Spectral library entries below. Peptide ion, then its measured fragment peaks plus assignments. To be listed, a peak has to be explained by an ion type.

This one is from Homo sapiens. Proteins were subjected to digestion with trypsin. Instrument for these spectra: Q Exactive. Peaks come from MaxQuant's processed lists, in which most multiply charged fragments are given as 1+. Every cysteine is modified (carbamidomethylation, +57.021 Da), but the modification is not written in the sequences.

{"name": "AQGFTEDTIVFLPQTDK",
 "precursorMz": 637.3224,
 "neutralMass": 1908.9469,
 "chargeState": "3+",
 "mz": [947.518,848.454,701.381,588.297,491.244,442.191,363.187,327.165,247.143,226.119,219.149,200.103,198.124,147.113],
 "y": [243,101,176,999,47,84,112,90,46,63,70,65,47,48],
 "ion": ["y8","y7","y6","y5","y4","PQTD internal","y3","PQT internal","VF internal","PQ internal","VF-CO internal","b2","PQ-CO internal","y1"]}
Est. probability: 99%